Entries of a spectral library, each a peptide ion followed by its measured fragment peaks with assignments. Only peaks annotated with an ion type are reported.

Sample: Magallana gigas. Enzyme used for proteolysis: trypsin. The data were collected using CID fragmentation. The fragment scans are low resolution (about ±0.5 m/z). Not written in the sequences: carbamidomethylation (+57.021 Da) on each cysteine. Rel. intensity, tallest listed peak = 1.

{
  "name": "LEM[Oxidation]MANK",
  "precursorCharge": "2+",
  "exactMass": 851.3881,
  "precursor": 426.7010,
  "masses": [610.3,417.6,215.2,243.2,463.3,611.3,739.3,390.2,332.4,592.3,261.3,370.3,521.3,740.4,706.3,391.2,464.3],
  "heights": [1.00,0.46,0.25,0.25,0.16,0.16,0.15,0.13,0.07,0.07,0.06,0.05,0.05,0.04,0.04,0.03,0.03],
  "label": ["y(5)","prec-H2O^2+","a(2)","b(2)","y(4)","y(5) M+1","y(6)","b(3)","y(3)","b(5)","y(2)","y(6)^2+","b(4)","y(6) M+1","b(6)","b(3) M+1","y(4) M+1"]
}
P(correct): 98%

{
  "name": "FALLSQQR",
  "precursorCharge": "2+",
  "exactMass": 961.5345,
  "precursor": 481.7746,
  "masses": [518.3,472.5,631.4,744.5,372.9,332.3,445.3,219.1,417.3,431.3,519.3,632.4,745.5,191.1,303.3,446.4,532.3,660.4,815.5],
  "heights": [1.00,0.61,0.59,0.53,0.39,0.39,0.31,0.27,0.19,0.17,0.15,0.13,0.13,0.11,0.09,0.09,0.07,0.07,0.06],
  "label": ["y(4)","prec-H2O^2+","y(5)","y(6)","y(6)^2+","b(3)","b(4)","b(2)","a(4)","y(3)","y(4) M+1","y(5) M+1","y(6) M+1","a(2)","y(2)","b(4) M+1","b(5)","b(6)","y(7)"]
}
P(correct): 99%

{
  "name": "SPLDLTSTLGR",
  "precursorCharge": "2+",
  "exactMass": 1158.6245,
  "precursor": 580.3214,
  "masses": [634.3,571.4,714.4,533.2,862.4,446.3,747.5,526.2,536.8,413.3,516.3,635.4,975.4,627.4,488.3,863.4,609.4,298.3],
  "heights": [1.00,0.89,0.75,0.75,0.56,0.54,0.51,0.40,0.36,0.32,0.27,0.24,0.23,0.22,0.19,0.15,0.14,0.12],
  "label": ["y(6)","prec-H2O^2+","b(7)","y(5)","y(8)","y(4)","y(7)","b(5)","y(10)^2+","b(4)","y(5)-NH3","y(6) M+1","y(9)","b(6)","y(9)^2+","y(8) M+1","b(6)-H2O","b(3)"]
}
P(correct): 98%

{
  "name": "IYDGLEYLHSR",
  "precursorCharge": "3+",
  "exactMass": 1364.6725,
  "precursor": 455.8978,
  "masses": [545.5,627.0,249.2,487.9,277.3,536.4,392.3,136.1],
  "heights": [1.00,0.40,0.14,0.11,0.07,0.04,0.02,0.02],
  "label": ["y(9)^2+","y(10)^2+","a(2)","y(8)^2+","b(2)","y(9)-H2O^2+","b(3)","immonium Y"]
}
P(correct): 99%

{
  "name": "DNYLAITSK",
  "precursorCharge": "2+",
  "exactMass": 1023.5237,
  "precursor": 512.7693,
  "masses": [503.5,632.4,795.4,519.3,393.2,335.2,448.3,230.1,489.2,690.3,577.2,673.3,796.4,633.3,520.3,560.2,488.1,212.1,398.4,365.1,234.2,501.3,449.3,455.3,394.2,791.3],
  "heights": [1.00,0.77,0.66,0.60,0.51,0.44,0.39,0.30,0.22,0.19,0.19,0.17,0.17,0.16,0.14,0.13,0.07,0.07,0.07,0.07,0.07,0.06,0.06,0.06,0.05,0.05],
  "label": ["prec-H2O^2+","y(6)","y(7)","y(5)","b(3)","y(3)","y(4)","b(2)","b(4)-NH3","b(6)","b(5)","b(6)-NH3","y(7) M+1","y(6) M+1","y(5) M+1","b(5)-NH3","b(4)-H2O","b(2)-H2O","y(7)^2+","a(3)","y(2)","y(5)-H2O","y(4) M+1","y(8)^2+","b(3) M+1","b(7)"]
}
P(correct): 99%